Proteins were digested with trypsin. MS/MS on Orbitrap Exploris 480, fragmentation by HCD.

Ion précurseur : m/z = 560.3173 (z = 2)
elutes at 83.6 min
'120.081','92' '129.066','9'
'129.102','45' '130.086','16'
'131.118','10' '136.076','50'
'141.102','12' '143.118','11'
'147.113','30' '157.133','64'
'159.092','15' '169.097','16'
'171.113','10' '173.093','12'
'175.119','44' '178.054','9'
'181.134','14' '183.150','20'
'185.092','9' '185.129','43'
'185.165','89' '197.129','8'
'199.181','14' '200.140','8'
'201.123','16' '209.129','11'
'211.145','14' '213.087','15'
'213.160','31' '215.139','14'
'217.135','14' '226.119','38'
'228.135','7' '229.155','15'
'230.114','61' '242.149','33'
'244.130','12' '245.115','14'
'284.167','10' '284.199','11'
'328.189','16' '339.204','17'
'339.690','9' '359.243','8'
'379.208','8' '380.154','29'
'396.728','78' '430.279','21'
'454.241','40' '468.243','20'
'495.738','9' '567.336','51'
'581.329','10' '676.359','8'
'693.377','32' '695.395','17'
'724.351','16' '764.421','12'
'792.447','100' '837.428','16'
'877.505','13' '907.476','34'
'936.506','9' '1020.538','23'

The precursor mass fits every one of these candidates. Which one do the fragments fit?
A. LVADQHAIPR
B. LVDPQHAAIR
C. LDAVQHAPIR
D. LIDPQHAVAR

Option B: LVDPQHAAIR. How many b and y ions does each candidate match? 5 for A, 11 for B, 1 for C and 1 for D.

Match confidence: very strong, 99%
Marked peaks:
- y1, 175.119
- y3, 359.243
- y4, 430.279
- y5, 567.336
- y6, 695.395
- y7, 792.447
- y7^2, 396.728
- y8, 907.476
- y8^2, 454.241
- b2, 213.160
- b3, 328.189
- y6-NH3^2, 339.690
- a2, 185.165